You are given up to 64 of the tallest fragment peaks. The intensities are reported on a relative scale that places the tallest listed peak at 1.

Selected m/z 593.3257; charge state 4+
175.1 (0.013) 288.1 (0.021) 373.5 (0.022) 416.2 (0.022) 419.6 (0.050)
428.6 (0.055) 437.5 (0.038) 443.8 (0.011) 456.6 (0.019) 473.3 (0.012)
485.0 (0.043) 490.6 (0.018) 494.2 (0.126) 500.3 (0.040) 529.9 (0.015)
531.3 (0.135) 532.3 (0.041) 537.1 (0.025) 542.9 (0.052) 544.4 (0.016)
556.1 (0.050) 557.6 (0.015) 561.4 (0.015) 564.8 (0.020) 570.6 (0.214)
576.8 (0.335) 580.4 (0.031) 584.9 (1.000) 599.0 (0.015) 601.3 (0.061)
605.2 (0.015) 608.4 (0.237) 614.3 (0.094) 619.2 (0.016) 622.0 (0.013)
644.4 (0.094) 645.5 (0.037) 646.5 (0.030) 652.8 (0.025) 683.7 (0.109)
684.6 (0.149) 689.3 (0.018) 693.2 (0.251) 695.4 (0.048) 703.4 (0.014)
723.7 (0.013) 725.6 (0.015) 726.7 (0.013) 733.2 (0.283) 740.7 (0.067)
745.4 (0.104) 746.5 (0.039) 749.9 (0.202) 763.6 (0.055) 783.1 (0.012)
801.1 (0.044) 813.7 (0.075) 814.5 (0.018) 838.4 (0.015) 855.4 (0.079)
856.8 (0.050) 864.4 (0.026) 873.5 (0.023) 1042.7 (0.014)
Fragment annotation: y2+ +IR (288.1); y3+ +Q (416.2); y4+ +D (531.3); y5+ +L (644.4); y6+ +T (745.4); y7+ +Q (873.5); y8++ +I (494.2); b11++ (693.2); b12++ +I (749.9); b13++ +Q (813.7); y10-H2O++ (576.8); b11-H2O++ (683.7); y4+ 13C (532.3); y5+ 13C (645.5); y6+ 13C (746.5)
Proposed peptide: [TMT6plex]-IFC[Carbamidomethyl]VHGGLSPSIQTLDQIR - 99%
Mods: a TMT 6/10/11-plex tag on the N-terminus and carbamidomethylation on C3
Elemental formula: C102[13C]4H173N28[15N]O30S
Monoisotopic mass: 2369.2728 Da
Precursor error: +0.4 ppm
Explained intensity: 33%
Bond coverage: 7 of 18
Taxon: Homo sapiens
Observed mass: 2369.274 Da
Stretches of unproven order: I1-S11, I18-R19

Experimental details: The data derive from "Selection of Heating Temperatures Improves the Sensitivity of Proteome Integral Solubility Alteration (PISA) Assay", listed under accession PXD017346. Derived from Homo sapiens. Lysates reduced (TCEP), alkylated (iodoacetamide), SP3 on-bead Lys-C/trypsin digestion, TMT labelling, pooling, high-pH reversed-phase fractionation into 24 fractions; LC-MS/MS with FAIMS on Orbitrap Fusion. Protein digestion was performed with trypsin. Setup: Orbitrap Fusion, CID. Fragment m/z values are accurate only to about 0.5.